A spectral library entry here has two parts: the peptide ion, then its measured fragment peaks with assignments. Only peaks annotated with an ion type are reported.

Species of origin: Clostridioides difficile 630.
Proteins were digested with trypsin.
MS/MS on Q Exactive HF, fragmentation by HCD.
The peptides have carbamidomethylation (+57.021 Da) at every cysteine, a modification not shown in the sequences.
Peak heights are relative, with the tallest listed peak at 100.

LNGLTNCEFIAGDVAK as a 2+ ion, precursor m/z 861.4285
102.055 (rel. 17) (Imm-E)
120.081 (rel. 100) (Imm-F)
129.103 (rel. 63) (y1-H2O)
130.087 (rel. 14) (y1-NH3)
147.113 (rel. 20) (y1)
218.150 (rel. 23) (y2)
228.134 (rel. 14) (b2)
285.155 (rel. 79) (b3)
317.220 (rel. 17) (y3)
489.268 (rel. 45) (y5)
560.304 (rel. 93) (y6)
673.394 (rel. 14) (y7)
820.455 (rel. 42) (y8)
949.502 (rel. 25) (y9)
1109.537 (rel. 18) (y10)
1223.571 (rel. 54) (y11)
1324.612 (rel. 57) (y12)
Chance of being right: 99%

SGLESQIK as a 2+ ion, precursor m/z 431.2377
101.072 (rel. 19) (Imm-Q)
117.066 (rel. 25) (a2)
129.103 (rel. 23) (y1-H2O)
130.087 (rel. 20) (y1-NH3)
143.118 (rel. 34) (GL-CO internal)
145.061 (rel. 22) (b2)
147.113 (rel. 30) (y1)
171.112 (rel. 9) (GL internal)
215.139 (rel. 13) (LE-CO internal)
216.098 (rel. 21) (SQ internal)
240.134 (rel. 4) (b3-H2O)
243.134 (rel. 14) (LE internal)
258.145 (rel. 15) (b3)
260.196 (rel. 22) (y2)
327.130 (rel. 18) (ESQ-H2O internal)
329.181 (rel. 5) (SQI internal)
345.141 (rel. 19) (ESQ internal)
371.230 (rel. 5) (y3-NH3)
388.255 (rel. 4) (y3)
458.225 (rel. 5) (LESQ internal)
475.288 (rel. 61) (y4)
586.323 (rel. 30) (y5-H2O)
604.330 (rel. 100) (y5)
717.416 (rel. 24) (y6)
774.439 (rel. 21) (y7)
Chance of being right: 99%

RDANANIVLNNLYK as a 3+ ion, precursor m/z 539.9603
129.103 (rel. 20) (y1-H2O)
130.087 (rel. 13) (y1-NH3)
136.076 (rel. 26) (Imm-Y)
147.113 (rel. 14) (y1)
185.165 (rel. 18) (IV-CO internal)
186.088 (rel. 4) (AN internal)
200.140 (rel. 4) (NI-CO internal)
213.160 (rel. 6) (IV internal)
228.135 (rel. 14) (NI internal)
229.094 (rel. 9) (NN internal)
264.631 (rel. 4) (b5++)
310.176 (rel. 13) (y2)
321.652 (rel. 3) (b6++)
342.178 (rel. 29) (LNN internal)
378.193 (rel. 4) (b7++)
423.261 (rel. 4) (y3)
441.247 (rel. 2) (VLNN internal)
455.259 (rel. 4) (LNNL internal)
457.217 (rel. 36) (b4)
500.258 (rel. 16) (a5)
528.254 (rel. 23) (b5)
537.304 (rel. 9) (y4)
614.303 (rel. 11) (a6)
625.268 (rel. 8) (b6-NH3)
634.321 (rel. 3) (y5-NH3)
642.296 (rel. 100) (b6)
651.343 (rel. 21) (y5)
727.385 (rel. 29) (b13-H2O++)
755.381 (rel. 29) (b7)
764.431 (rel. 53) (y6)
854.449 (rel. 3) (b8)
863.501 (rel. 31) (y7)
Chance of being right: 99%

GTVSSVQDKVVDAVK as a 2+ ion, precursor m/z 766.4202
129.103 (rel. 62) (y1-H2O)
130.087 (rel. 63) (y1-NH3)
131.082 (rel. 18) (a2)
147.113 (rel. 100) (y1)
159.077 (rel. 30) (b2)
187.108 (rel. 29) (VS internal)
228.171 (rel. 7) (y2-H2O)
240.134 (rel. 78) (b3-H2O)
246.182 (rel. 36) (y2)
286.139 (rel. 8) (VDA internal)
317.219 (rel. 51) (y3)
327.166 (rel. 15) (b4-H2O)
345.177 (rel. 21) (b4)
385.209 (rel. 6) (VVDA internal)
414.198 (rel. 20) (b5-H2O)
432.250 (rel. 30) (y4)
492.769 (rel. 6) (y9-NH3++)
501.279 (rel. 6) (y9++)
513.269 (rel. 20) (b6-H2O)
531.318 (rel. 29) (y5)
550.819 (rel. 16) (y10++)
594.334 (rel. 23) (y11++)
630.385 (rel. 23) (y6)
637.851 (rel. 69) (y12++)
687.394 (rel. 26) (y13++)
757.409 (rel. 8) (p-H2O++)
758.483 (rel. 42) (y7)
873.506 (rel. 43) (y8)
902.445 (rel. 7) (b9)
983.538 (rel. 18) (y9-H2O)
984.538 (rel. 40) (y9-NH3)
1001.554 (rel. 94) (y9)
1100.618 (rel. 57) (y10)
1187.658 (rel. 43) (y11)
1215.629 (rel. 28) (b12)
1274.692 (rel. 68) (y12)
1286.666 (rel. 14) (b13)
1385.701 (rel. 6) (b14)
Chance of being right: 99%

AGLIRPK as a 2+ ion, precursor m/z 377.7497
101.071 (rel. 9) (a2)
112.087 (rel. 2) (Imm-R-NH3)
129.066 (rel. 12) (b2)
129.102 (rel. 8) (y1-H2O)
130.086 (rel. 3) (y1-NH3)
143.118 (rel. 23) (GL-CO internal)
147.113 (rel. 6) (y1)
171.113 (rel. 4) (GL internal)
199.181 (rel. 7) (LI-CO internal)
226.155 (rel. 4) (y2-H2O)
227.175 (rel. 1) (LI internal)
242.150 (rel. 9) (b3)
244.166 (rel. 13) (y2)
254.162 (rel. 4) (RP internal)
257.179 (rel. 4) (y4++)
270.192 (rel. 10) (IR internal)
284.196 (rel. 1) (GLI internal)
313.721 (rel. 18) (y5++)
342.232 (rel. 21) (y6++)
382.257 (rel. 4) (y3-H2O)
400.267 (rel. 34) (y3)
440.298 (rel. 9) (GLIR internal)
483.343 (rel. 1) (a5)
495.342 (rel. 3) (y4-H2O)
496.325 (rel. 6) (y4-NH3)
511.336 (rel. 6) (b5)
513.351 (rel. 100) (y4)
609.408 (rel. 2) (y5-NH3)
626.435 (rel. 30) (y5)
666.433 (rel. 5) (y6-NH3)
683.457 (rel. 69) (y6)
Chance of being right: 99%